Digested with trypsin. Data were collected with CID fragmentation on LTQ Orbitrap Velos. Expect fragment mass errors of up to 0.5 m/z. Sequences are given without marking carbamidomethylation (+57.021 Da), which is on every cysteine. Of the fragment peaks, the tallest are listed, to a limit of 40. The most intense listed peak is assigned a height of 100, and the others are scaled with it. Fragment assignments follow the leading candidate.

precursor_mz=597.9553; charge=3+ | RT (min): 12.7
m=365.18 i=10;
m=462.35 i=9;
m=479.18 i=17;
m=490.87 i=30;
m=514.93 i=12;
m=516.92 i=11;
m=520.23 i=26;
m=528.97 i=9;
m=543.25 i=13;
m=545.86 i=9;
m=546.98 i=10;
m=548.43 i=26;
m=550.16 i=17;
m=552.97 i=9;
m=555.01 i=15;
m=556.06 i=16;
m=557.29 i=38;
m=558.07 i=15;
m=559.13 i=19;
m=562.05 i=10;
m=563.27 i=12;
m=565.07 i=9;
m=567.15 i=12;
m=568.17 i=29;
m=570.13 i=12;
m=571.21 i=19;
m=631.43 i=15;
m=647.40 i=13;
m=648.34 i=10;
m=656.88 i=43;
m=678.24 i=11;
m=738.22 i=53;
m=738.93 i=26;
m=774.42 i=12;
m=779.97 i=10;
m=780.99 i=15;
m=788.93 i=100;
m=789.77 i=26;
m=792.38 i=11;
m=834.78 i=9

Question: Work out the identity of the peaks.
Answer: y3 at 365.18, y4 at 479.18, y5 at 550.16, y12 2+ at 656.88, y6 or b6-H2O at 678.24, y13 2+ at 738.22, y7-H2O at 774.42, y14 2+ at 788.93, y7 at 792.38

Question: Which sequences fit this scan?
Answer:
1. SQTYESDGK[Label:2H(4)]NQANPSR[Label:13C(6)] (prob. 99%)